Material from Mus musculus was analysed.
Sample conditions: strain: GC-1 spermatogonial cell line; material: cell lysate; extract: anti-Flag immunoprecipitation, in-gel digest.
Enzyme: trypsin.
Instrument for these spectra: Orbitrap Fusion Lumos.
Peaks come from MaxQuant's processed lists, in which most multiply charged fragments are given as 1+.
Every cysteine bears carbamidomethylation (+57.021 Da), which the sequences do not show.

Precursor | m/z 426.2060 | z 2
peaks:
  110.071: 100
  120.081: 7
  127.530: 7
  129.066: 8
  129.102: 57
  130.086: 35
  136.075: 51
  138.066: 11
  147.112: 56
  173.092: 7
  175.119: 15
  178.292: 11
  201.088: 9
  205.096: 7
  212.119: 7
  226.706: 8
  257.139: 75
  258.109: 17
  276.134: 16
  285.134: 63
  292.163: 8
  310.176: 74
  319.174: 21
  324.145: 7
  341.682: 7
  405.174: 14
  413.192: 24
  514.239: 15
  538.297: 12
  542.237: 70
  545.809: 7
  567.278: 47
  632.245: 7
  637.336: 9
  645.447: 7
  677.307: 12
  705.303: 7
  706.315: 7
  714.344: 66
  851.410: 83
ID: HFGAEYK
Conf.: very strong, 98%
Alternatives: none found
Modified residues: none
Formula: C40H54N10O11
Mass error: +0.1 ppm
Cleavages seen: 5 of 6
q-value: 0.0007
From protein: Thymidylate synthase (Tyms, P07607)
Position in protein: 135-141
Protein's organism: Mus musculus
Fragment matches: imm. H 110.071; imm. F 120.081; int(GA) 129.066; y1-H2O 129.102; y1-NH3 130.086; imm. Y 136.075; y1 147.112; int(AE-CO) 173.092; int(AE) 201.088; int(FG) 205.096; a2 257.139; int(GAE) 258.109; int(FGA) 276.134; b2 285.134; y2-H2O 292.163; y2 310.176; b3-H2O 324.145; int(FGAE) 405.174; b4 413.192; a5 514.239; b5 542.237; y5 567.278; a6 677.307; b6 705.303; y6 714.344